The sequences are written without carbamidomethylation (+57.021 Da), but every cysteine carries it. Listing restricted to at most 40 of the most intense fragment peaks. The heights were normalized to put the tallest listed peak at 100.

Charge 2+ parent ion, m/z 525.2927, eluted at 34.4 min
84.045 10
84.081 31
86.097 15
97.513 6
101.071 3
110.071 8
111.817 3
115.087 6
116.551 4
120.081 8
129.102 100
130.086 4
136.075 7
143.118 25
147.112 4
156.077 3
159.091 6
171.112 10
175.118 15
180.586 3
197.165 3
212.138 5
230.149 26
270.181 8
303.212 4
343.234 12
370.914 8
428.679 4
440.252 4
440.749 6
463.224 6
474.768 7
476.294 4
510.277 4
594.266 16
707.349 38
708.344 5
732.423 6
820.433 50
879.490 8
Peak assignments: y1 +R at 175.118, y4 +NSS at 463.224, y5 +M at 594.266, y6 +L at 707.349, y7 +I at 820.433, y8++ +K at 474.768, b2 +TK at 230.149, b3 +I at 343.234, b2-H2O at 212.138, K-NH3 immonium at 84.081, L/I immonium at 86.097
Rank 1: TKILMNSSR (confidence 0.99)
Formula: C43H80N14O14S
Monoisotopic mass: 1048.5699 Da
Matched intensity: 44%
Backbone bonds with an ion: 6 of 8
Species: Homo sapiens
Precursor neutral mass: 1048.571 Da
Order not shown by the fragments: N6-S8

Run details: Species in the dataset: Homo sapiens and Mus musculus. The proteins underwent trypsin digestion. MS used: Q Exactive.